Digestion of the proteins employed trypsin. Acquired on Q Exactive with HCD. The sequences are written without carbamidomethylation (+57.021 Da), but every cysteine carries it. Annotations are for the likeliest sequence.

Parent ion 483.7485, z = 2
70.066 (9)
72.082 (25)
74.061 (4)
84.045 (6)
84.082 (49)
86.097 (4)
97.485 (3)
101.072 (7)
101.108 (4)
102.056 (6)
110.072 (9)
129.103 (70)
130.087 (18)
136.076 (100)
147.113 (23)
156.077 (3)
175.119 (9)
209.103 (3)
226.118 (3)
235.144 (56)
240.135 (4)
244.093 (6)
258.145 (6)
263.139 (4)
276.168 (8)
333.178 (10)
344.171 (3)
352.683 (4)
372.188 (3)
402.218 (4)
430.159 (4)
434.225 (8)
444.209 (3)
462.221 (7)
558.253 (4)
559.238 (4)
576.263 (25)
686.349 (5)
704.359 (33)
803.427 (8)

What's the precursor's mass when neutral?
965.482 Da, from (m/z − 1.00728) × 2.

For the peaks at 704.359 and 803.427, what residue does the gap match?
The spacing comes out at 99.068. That corresponds to valine (V), residue mass 99.068.

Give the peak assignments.
y(1) +K = 147.113, y(3) +GE = 333.178, y(4) +E = 462.221, y(5) +N = 576.263, y(6) +K = 704.359, y(6)²⁺ = 352.683, y(7) +V = 803.427, y(7)²⁺ = 402.218, b(2) +YV = 263.139, y(1)-H2O = 129.103, y(1)-NH3 = 130.087, y(2)-H2O = 258.145, y(4)-H2O = 444.209, y(5)-H2O = 558.253, y(5)-NH3 = 559.238, y(6)-H2O = 686.349, y(6)-NH3²⁺ = 344.171, a(2) = 235.144, int(NE) = 244.093, int(KNE) = 372.188, int(NEGE) = 430.159, Imm-V = 72.082, Imm-E-H2O = 84.045, Imm-K-NH3 = 84.082, Imm-K = 101.108, Imm-E = 102.056, Imm-Y = 136.076

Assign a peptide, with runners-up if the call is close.
YVKNEGEK (0.99)

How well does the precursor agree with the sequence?
The m/z should be 483.7482 in theory, so the error is +0.7 ppm.

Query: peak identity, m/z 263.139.
The ion b(2) gives the peak at m/z 263.139; it corresponds to the first 2 residues (YV), charge 1+.

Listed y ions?
y1, y3, y4, y5, y6 and y7.

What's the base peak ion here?
It is Imm-Y at m/z 136.076: the immonium ion of tyrosine.